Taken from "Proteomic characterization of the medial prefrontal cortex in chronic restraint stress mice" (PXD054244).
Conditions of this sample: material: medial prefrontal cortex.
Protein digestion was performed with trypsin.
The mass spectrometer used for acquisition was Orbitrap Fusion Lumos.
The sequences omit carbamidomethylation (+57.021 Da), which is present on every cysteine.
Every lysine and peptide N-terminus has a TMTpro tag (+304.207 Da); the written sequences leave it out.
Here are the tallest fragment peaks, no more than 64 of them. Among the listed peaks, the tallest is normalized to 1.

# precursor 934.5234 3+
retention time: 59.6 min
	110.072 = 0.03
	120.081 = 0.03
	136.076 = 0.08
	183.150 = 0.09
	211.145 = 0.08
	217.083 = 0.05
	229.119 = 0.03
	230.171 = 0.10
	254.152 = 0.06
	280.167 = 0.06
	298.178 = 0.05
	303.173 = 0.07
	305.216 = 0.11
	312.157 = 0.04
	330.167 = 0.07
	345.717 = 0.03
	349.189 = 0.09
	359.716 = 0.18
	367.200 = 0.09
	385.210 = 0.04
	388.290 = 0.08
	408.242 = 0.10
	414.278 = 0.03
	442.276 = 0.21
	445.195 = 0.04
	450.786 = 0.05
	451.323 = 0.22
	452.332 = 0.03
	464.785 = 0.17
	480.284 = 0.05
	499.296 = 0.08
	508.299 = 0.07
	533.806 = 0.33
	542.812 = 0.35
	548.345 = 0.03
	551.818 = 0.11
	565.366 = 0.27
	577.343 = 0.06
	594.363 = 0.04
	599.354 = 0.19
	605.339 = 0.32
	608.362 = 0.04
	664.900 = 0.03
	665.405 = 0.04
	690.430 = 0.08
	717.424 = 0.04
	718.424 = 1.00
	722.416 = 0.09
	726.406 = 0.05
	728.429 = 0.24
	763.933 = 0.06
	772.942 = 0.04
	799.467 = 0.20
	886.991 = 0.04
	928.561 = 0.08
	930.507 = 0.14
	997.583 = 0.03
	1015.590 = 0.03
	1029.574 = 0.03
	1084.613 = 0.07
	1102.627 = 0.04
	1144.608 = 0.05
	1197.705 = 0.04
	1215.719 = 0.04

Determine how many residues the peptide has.
A total of 19 residues.

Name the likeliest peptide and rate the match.
HYLPLSSILDTLDVMAYNK
Chance of being right: 0.99

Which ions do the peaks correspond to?
- 451.323: y1
- 565.366: y2
- 728.429: y3
- 799.467: y4
- 930.507: y5
- 1029.574: y6
- 1144.608: y7
- 442.276: b1
- 605.339: b2
- 303.173: b2++
- 718.424: b3
- 359.716: b3++
- 408.242: b4++
- 928.561: b5
- 464.785: b5++
- 1015.590: b6
- 508.299: b6++
- 1102.627: b7
- 551.818: b7++
- 1215.719: b8
- 608.362: b8++
- 664.900: b9++
- 722.416: b10++
- 772.942: b11++
- 886.991: b13++
- 548.345: y2-NH3
- 997.583: b6-H2O
- 499.296: b6-H2O++
- 1084.613: b7-H2O
- 542.812: b7-H2O++
- 1197.705: b8-H2O
- 599.354: b8-H2O++
- 763.933: b11-H2O++
- 414.278: a1
- 577.343: a2
- 690.430: a3
- 183.150: internal-LP-CO
- 211.145: internal-LP
- 217.083: internal-DT
- 229.119: internal-LD
- 280.167: internal-PLS-H2O
- 298.178: internal-PLS
- 312.157: internal-LDT-H2O
- 330.167: internal-LDT
- 385.210: internal-PLSS
- 445.195: internal-DTLD
- 110.072: immonium H
- 136.076: immonium Y
- 305.216: intact tag
- 665.405: b9++ iso1

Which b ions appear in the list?
b1, b2, b3, b4, b5, b6, b7, b8, b9, b10, b11 and b13.

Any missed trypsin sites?
There are none.

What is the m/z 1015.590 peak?
The ion b6 gives the peak at m/z 1015.590; it corresponds to the first 6 residues (HYLPLS), charge 1+.